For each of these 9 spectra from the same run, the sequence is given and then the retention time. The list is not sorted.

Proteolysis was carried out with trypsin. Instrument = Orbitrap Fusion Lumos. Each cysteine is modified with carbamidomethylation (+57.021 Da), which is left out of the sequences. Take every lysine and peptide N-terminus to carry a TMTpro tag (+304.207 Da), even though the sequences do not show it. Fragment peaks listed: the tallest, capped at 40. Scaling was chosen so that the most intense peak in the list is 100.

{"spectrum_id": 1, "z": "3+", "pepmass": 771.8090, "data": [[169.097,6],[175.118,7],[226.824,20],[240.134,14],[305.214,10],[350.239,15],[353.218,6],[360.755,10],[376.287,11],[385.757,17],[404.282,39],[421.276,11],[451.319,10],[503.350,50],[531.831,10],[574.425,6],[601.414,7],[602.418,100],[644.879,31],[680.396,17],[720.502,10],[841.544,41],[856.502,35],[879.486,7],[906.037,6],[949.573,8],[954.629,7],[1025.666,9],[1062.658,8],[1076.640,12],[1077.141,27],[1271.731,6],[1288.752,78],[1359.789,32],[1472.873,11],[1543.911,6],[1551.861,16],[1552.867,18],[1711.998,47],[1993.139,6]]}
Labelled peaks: 175.118 is y1; 720.502 is y3; 360.755 is y3²⁺; 949.573 is y5; 1062.658 is y6; 531.831 is y6²⁺; 1288.752 is y8; 644.879 is y8²⁺; 1359.789 is y9; 680.396 is y9²⁺; 1472.873 is y10; 1543.911 is y11; 1711.998 is y13; 856.502 is y13²⁺; 906.037 is y14²⁺; 404.282 is b1; 503.350 is b2; 602.418 is b3; 841.544 is b6; 954.629 is b7; 1025.666 is b8; 1271.731 is y8-NH3; 376.287 is a1; 574.425 is a3; 169.097 is PA internal; 240.134 is PAA internal; 353.218 is PAAI internal; 305.214 is whole tag
Candidates, best first:
* VVVPAAIAPEINDKIR, high
RT: 79.6 min

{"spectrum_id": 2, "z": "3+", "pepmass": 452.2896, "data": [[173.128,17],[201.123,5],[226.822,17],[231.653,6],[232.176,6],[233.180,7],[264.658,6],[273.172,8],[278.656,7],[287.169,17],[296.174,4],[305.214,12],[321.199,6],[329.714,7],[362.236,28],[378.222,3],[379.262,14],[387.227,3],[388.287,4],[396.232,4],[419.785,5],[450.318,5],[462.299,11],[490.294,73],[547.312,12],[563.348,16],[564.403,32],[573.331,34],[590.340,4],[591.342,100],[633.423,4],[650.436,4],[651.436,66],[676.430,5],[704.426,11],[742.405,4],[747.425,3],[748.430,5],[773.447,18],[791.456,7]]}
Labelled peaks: 564.403 is y2; 651.436 is y3; 362.236 is b1; 490.294 is b2; 591.342 is b3; 704.426 is b4; 791.456 is b5; 633.423 is y3-H2O; 573.331 is b3-H2O; 773.447 is b5-H2O; 462.299 is a2; 563.348 is a3; 676.430 is a4; 173.128 is LS-CO internal; 201.123 is LS internal; 305.214 is whole tag
Candidates, best first:
* GQTLSLK, high
RT: 56.9 min

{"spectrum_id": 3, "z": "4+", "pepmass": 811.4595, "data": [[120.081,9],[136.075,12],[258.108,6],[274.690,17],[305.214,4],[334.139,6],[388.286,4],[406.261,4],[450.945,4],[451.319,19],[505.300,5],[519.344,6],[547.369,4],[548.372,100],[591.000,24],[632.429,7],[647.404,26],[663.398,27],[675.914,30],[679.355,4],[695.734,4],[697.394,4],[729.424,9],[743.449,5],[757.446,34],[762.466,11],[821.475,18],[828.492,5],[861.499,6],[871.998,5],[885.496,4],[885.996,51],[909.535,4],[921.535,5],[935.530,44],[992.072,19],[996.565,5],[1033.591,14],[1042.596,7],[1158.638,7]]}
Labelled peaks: 451.319 is y1; 548.372 is y2; 274.690 is y2²⁺; 663.398 is y3; 762.466 is y4; 909.535 is y5; 996.565 is y6; 406.261 is b1; 519.344 is b2; 632.429 is b3; 861.499 is b5; 647.404 is b6²⁺; 675.914 is b7²⁺; 757.446 is b8²⁺; 821.475 is b9²⁺; 885.996 is b10²⁺; 935.530 is b11²⁺; 992.072 is b12²⁺; 1042.596 is b13²⁺; 1033.591 is b13-H2O²⁺; 1158.638 is b15-H2O²⁺; 258.108 is QE internal; 120.081 is imm(F); 136.075 is imm(Y); 305.214 is whole tag
Candidates, best first:
* TLLNDKGYQEVITYSFVDPK, high
RT: 84.8 min

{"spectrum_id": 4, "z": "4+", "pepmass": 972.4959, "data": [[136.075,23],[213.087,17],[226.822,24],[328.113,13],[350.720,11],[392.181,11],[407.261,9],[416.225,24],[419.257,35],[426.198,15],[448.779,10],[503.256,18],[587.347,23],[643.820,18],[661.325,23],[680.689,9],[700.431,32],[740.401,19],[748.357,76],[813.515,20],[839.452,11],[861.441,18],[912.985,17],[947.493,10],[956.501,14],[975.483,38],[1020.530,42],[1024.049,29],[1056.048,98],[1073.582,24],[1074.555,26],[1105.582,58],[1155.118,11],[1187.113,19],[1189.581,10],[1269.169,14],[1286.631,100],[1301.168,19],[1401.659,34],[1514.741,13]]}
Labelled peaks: 416.225 is y4; 503.256 is y5; 661.325 is y7; 748.357 is y8; 861.441 is y9; 975.483 is y10; 1074.555 is y11; 1189.581 is y12; 1286.631 is y13; 643.820 is y13²⁺; 1401.659 is y14; 1514.741 is y15; 419.257 is b1; 587.347 is b3; 700.431 is b4; 813.515 is b5; 740.401 is b10²⁺; 839.452 is b12²⁺; 912.985 is b13²⁺; 956.501 is b14²⁺; 1020.530 is b16²⁺; 1056.048 is b17²⁺; 1105.582 is b18²⁺; 1187.113 is b19²⁺; 1301.168 is b21²⁺; 947.493 is b14-H2O²⁺; 213.087 is DP internal; 328.113 is DPD internal; 392.181 is YID internal; 426.198 is PDVN internal; 136.075 is imm(Y)
Candidates, best first:
* NPALITM(ox)FDRPTFSAGAVYIDPDVNISGTSPSGR, high
RT: 84.4 min

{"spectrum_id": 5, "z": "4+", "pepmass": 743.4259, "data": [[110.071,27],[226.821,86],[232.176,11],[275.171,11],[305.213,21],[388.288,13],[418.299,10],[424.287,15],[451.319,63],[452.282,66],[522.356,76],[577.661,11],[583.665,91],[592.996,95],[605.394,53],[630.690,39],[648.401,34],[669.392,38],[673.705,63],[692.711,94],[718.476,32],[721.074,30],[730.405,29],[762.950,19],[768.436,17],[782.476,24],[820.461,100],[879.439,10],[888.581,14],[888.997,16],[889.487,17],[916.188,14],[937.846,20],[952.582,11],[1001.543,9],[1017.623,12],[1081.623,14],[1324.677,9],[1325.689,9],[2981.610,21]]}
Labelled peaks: 451.319 is y1; 522.356 is y2; 669.392 is y3; 782.476 is y4; 952.582 is y6; 1081.623 is y7; 452.282 is b1; 648.401 is b3; 762.950 is b8²⁺; 820.461 is b9²⁺; 888.997 is b10²⁺; 592.996 is b10³⁺; 630.690 is b11³⁺; 673.705 is b12³⁺; 692.711 is b13³⁺; 730.405 is b14³⁺; 605.394 is y3-CH4SO; 718.476 is y4-CH4SO; 888.581 is y6-CH4SO; 1017.623 is y7-CH4SO; 1001.543 is b12-NH3²⁺; 424.287 is a1; 110.071 is imm(H); 305.213 is whole tag
Candidates, best first:
* FPVISEDKDHIEGILM(ox)AK, high
RT: 83.5 min

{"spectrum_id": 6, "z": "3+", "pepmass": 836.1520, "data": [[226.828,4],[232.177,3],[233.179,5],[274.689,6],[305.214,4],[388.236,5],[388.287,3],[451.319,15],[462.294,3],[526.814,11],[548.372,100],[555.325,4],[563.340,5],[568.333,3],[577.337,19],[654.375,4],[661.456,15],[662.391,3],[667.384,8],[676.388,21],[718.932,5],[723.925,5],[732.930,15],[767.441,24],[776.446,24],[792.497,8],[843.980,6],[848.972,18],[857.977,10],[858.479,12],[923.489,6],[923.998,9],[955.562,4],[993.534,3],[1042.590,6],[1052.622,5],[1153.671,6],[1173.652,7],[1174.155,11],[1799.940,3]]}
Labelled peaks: 451.319 is y1; 548.372 is y2; 274.689 is y2²⁺; 661.456 is y3; 792.497 is y4; 955.562 is y5; 1042.590 is y6; 462.294 is b3²⁺; 1052.622 is b4; 526.814 is b4²⁺; 1153.671 is b5; 577.337 is b5²⁺; 676.388 is b7²⁺; 732.930 is b8²⁺; 776.446 is b9²⁺; 857.977 is b10²⁺; 923.489 is b11²⁺; 388.236 is y4-NH3²⁺; 568.333 is b5-H2O²⁺; 667.384 is b7-H2O²⁺; 723.925 is b8-H2O²⁺; 767.441 is b9-H2O²⁺; 848.972 is b10-H2O²⁺; 305.214 is whole tag; 858.479 is b10²⁺ M+1; 923.998 is b11²⁺ M+1
Candidates, best first:
* KGEETPTLSYMLPK, high
RT: 73.4 min

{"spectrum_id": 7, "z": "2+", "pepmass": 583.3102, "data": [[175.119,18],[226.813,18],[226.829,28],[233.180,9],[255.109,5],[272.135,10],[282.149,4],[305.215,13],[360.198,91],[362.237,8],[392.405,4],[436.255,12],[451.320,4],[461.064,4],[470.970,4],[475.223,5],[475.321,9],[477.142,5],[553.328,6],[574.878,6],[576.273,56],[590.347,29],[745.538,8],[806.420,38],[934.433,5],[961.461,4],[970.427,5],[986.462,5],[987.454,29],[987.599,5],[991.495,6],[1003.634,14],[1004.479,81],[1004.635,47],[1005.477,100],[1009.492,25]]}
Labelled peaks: 175.119 is y1; 360.198 is y3; 475.223 is y4; 576.273 is y5; 362.237 is b1; 475.321 is b2; 590.347 is b3; 806.420 is b5; 991.495 is b7; 272.135 is y2-NH3; 305.215 is whole tag
Candidates, best first:
* GLDTDANR, high
RT: 33.2 min

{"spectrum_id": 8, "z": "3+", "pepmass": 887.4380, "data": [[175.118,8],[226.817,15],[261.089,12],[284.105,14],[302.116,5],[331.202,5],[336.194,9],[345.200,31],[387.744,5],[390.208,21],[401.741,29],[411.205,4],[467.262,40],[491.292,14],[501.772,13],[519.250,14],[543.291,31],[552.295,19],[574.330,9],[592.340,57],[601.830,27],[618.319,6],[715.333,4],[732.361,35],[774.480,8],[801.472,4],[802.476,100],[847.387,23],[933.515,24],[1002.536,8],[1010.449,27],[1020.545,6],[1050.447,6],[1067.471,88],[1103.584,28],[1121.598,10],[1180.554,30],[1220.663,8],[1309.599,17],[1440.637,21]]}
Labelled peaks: 175.118 is y1; 390.208 is y3; 519.250 is y4; 618.319 is y5; 732.361 is y6; 847.387 is y7; 1010.449 is y8; 1067.471 is y9; 1180.554 is y10; 1309.599 is y11; 1440.637 is y12; 491.292 is b1; 592.340 is b2; 802.476 is b4; 933.515 is b5; 1020.545 is b6; 1121.598 is b7; 1220.663 is b8; 715.333 is y6-NH3; 1050.447 is y9-NH3; 574.330 is b2-H2O; 1002.536 is b6-H2O; 1103.584 is b7-H2O; 774.480 is a4; 261.089 is ME internal
Candidates, best first:
* WTPIMSTVMEIGYDNVESQR, high
RT: 91.5 min

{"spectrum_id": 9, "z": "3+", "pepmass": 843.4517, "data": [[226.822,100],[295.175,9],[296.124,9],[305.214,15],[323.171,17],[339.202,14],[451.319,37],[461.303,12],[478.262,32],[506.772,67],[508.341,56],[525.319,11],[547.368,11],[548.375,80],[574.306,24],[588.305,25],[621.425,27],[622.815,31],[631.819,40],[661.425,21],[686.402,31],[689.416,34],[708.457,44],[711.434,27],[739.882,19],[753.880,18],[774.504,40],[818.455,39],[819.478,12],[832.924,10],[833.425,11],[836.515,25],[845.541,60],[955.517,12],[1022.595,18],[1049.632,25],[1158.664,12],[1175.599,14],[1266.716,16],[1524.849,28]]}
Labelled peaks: 451.319 is y1; 508.341 is y2; 621.425 is y3; 708.457 is y4; 836.515 is y5; 1022.595 is y6; 1266.716 is y8; 461.303 is b2; 689.416 is b4; 818.455 is b5; 955.517 is b6; 478.262 is b6²⁺; 506.772 is b7²⁺; 1175.599 is b8; 588.305 is b8²⁺; 631.819 is b9²⁺; 753.880 is b11²⁺; 622.815 is b9-H2O²⁺; 305.214 is whole tag
Candidates, best first:
* GVIDEHGYSPFWQSLGK, high
Probable second peptide in the scan: VGSILAPSEPGPAPLQYPK [z=3] - 548.375 is y2; 711.434 is y3; 774.504 is b5; 845.541 is b6; 1049.632 is y6; 1158.664 is b9
RT: 81.1 min